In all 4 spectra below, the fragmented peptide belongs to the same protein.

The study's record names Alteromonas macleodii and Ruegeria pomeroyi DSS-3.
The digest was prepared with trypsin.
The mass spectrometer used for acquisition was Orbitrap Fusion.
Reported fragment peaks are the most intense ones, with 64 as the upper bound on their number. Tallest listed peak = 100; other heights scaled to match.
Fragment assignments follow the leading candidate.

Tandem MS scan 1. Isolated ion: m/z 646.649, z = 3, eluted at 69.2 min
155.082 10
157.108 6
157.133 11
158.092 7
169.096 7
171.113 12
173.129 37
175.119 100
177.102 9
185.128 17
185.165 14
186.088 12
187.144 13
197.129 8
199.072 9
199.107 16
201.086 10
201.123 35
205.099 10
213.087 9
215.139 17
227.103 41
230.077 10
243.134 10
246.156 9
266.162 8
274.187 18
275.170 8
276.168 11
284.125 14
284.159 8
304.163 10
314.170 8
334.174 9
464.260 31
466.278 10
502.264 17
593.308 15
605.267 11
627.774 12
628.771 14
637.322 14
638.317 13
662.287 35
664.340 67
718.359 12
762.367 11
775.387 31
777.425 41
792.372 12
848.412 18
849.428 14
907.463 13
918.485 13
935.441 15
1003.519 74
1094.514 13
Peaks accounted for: 175.12 [y1]; 1003.52 [y9]; 664.34 [y6]; 777.43 [y7]; 464.26 [y4]; 502.26 [y9^2]; 935.44 [b9]; 593.31 [y5]; 284.13 [int(GPE)]; 246.16 [y2]; 266.16 [b2]; 314.17 [int(ELA)]; 158.09 [y1-NH3]; 157.11 [y1-H2O]
Best match: HKGPEGQNSPELAEAFAR, probability 90%

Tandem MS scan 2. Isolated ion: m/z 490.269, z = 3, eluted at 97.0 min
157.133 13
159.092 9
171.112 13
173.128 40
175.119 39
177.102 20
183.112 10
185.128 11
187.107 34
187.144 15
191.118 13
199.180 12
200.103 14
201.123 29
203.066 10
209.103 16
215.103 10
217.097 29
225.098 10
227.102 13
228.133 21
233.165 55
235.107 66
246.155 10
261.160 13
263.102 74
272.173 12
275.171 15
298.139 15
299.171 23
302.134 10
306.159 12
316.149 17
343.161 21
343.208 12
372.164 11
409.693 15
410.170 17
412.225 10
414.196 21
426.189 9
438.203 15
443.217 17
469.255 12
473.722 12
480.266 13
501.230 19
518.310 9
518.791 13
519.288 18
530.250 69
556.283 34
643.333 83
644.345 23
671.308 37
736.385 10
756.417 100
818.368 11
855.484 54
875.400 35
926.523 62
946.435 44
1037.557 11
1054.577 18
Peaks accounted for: 756.42 [y6]; 643.33 [y5]; 530.25 [y4]; 926.52 [y8]; 855.48 [y7]; 173.13 [a2]; 175.12 [y1]; 187.11 [int(DV-CO)]; 201.12 [b2]; 299.17 [int(VQA)]; 228.13 [int(VQ)]; 414.20 [int(DVQA)]; 343.16 [int(DVQ)]; 1054.58 [y9]; 443.22 [y3]; 316.15 [b3]; 298.14 [b3-H2O]; 200.10 [int(QA)]; 518.79 [y9-H2O^2]; 171.11 [int(AV)]; 306.16 [y2]; 1037.56 [y9-NH3]; 215.10 [int(DV)]; 225.10 [int(SH)]; 203.07 [int(SD)]; 183.11 [b2-H2O]; 302.13 [int(SDV)]; 426.19 [y3-NH3]
Best match: LSDVQAVIISHMR, probability 99%

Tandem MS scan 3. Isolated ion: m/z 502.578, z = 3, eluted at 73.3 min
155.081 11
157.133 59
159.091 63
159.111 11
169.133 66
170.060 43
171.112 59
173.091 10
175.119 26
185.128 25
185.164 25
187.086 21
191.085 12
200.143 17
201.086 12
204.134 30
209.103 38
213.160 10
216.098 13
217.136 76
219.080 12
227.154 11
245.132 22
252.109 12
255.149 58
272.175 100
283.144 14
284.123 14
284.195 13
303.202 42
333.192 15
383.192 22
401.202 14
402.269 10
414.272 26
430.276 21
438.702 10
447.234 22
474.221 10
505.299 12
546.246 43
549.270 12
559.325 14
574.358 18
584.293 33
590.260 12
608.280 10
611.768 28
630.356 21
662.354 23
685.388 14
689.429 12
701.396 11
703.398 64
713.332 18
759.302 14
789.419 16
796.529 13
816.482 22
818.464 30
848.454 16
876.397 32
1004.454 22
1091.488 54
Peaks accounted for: 159.09 [immonium W]; 171.11 [b2]; 1091.49 [y9]; 546.25 [y9^2]; 584.29 [y4]; 876.40 [y6]; 611.77 [y10^2]; 1004.45 [y8]; 447.23 [y3]; 713.33 [y5]; 333.19 [y2]; 216.10 [int(SGA)]; 284.20 [b3]; 438.70 [y6^2]; 474.22 [y7^2]
Best match: AVIMSGAYEHNWK, probability 99%
Probable co-eluting peptide: WIEATVVGK, charge 2, m/z 501.78; its peaks: 204.13 [y2]; 303.20 [y3]; 402.27 [y4]; 574.36 [y6]; 703.40 [y7]; 816.48 [y8]

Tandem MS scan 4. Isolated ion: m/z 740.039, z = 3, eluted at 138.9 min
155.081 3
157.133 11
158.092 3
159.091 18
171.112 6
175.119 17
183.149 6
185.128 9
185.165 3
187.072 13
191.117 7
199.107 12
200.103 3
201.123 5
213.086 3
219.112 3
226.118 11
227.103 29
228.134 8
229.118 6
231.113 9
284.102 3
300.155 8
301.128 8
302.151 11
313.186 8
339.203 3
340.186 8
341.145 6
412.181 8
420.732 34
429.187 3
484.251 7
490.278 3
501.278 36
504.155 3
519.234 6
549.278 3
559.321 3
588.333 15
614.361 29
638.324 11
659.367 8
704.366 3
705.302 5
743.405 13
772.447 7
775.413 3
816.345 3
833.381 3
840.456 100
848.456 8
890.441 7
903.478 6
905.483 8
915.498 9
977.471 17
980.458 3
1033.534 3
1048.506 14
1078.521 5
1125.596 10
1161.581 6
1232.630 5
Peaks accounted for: 840.46 [y7]; 501.28 [y4]; 420.73 [y7^2]; 614.36 [y5]; 227.10 [int(PE)]; 159.09 [immonium W]; 175.12 [y1]; 743.41 [y6]; 187.07 [int(GE)]; 199.11 [int(PE-CO)]; 226.12 [int(PQ)]; 1125.60 [y10]; 340.19 [int(PEL)]; 301.13 [int(WN)]; 300.16 [int(LGE)]; 484.25 [y4-NH3]; 191.12 [a2]; 171.11 [int(LG)]; 519.23 [b4]; 229.12 [int(EV)]; 201.12 [int(EV-CO)]; 816.35 [b6-NH3]; 339.20 [int(LPQ)]; 158.09 [y1-NH3]; 219.11 [b2]; 429.19 [int(NWQ)]
Best match: AFWNWQFLGEVPELPQTR, probability 99%

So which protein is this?
Aminotransferase, DegT/DnrJ/EryC1/StrS family (SPO1295, Q5LTW5, Ruegeria pomeroyi).

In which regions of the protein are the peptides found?
LSDVQAVIISHMR (149-161), AVIMSGAYEHNWK (234-246), HKGPEGQNSPELAEAFAR (248-265), AFWNWQFLGEVPELPQTR (370-387).

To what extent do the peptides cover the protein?
The peptides cover 62 of the 430 residues, i.e. 14%.